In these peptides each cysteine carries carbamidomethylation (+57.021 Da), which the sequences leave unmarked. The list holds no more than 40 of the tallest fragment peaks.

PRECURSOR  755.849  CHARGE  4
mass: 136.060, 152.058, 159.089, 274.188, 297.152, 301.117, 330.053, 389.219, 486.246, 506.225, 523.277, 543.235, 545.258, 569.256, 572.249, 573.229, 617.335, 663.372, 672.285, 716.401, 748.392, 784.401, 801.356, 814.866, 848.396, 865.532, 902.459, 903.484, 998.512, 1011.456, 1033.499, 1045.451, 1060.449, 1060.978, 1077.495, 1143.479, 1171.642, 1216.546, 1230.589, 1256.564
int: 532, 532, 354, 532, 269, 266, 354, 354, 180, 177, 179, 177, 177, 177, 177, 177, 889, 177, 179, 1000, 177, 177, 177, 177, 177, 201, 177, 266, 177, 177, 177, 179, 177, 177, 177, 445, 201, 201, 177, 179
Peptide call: QGDQGWQDEVLM[Oxidation]IQEGQCWVIDDVR
Confidence: 90%
Not ruled out: none close
PTMs: oxidation on M12; Theoretical neutral mass: 3019.3440 Da; Intensity explained: 35%; Backbone bonds with an ion: 8 of 24; Precursor neutral mass: 3019.367 Da
Labelled peaks:
  274.188 y2
  389.219 y3
  617.335 y5
  716.401 y6
  301.117 b3
  672.285 b6
  1143.479 b10
  1256.564 b11

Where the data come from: The biological material was derived from Escherichia coli. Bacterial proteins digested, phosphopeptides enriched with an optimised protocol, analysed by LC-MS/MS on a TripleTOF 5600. Recorded for this sample: extract: phosphopeptide enrichment. The digestion used trypsin. Acquisition instrument: TripleTOF 5600.